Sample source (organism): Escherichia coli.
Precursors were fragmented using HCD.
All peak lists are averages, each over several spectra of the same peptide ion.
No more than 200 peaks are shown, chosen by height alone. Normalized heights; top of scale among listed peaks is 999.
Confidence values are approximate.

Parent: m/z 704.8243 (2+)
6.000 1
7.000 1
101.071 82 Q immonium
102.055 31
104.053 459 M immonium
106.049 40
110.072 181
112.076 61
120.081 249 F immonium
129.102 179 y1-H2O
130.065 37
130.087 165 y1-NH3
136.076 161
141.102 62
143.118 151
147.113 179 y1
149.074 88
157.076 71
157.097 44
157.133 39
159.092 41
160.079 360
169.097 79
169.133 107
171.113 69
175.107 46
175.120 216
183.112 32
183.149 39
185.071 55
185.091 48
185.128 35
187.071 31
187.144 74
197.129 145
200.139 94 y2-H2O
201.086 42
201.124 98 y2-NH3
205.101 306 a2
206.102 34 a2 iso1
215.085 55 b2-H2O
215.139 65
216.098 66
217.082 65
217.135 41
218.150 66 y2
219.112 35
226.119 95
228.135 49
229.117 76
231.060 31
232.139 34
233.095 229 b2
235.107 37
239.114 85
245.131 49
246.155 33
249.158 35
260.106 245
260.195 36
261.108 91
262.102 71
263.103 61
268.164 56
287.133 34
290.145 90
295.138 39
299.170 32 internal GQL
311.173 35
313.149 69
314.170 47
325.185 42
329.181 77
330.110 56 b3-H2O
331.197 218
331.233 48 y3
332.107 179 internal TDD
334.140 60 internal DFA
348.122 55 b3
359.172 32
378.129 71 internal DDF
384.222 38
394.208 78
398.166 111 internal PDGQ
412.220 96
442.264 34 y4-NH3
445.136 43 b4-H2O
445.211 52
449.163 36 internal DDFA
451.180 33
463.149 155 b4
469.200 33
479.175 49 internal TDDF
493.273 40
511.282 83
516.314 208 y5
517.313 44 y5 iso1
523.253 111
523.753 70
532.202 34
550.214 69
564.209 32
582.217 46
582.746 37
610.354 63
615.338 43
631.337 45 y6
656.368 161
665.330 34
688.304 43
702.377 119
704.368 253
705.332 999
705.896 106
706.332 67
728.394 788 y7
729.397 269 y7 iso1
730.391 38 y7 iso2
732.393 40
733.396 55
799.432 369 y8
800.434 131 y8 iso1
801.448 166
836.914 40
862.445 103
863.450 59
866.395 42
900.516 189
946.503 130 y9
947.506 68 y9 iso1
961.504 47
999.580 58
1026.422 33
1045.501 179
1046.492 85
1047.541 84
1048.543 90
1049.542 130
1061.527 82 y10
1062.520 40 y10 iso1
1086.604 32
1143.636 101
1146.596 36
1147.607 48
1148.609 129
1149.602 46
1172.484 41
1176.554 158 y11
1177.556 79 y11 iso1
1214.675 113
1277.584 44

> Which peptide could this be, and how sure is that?
MTDDFAPDGQLAK
Confidence: firm

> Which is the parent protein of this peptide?
ATP-dependent DNA helicase YoaA (yoaA, P76257), residues 1 to 13.

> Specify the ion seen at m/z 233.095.
Assignment for m/z 233.095: b2, i.e. the first 2 residues (MT), charge 1+.

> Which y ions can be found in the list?
y1, y2, y3, y5, y6, y7, y8, y9, y10 and y11.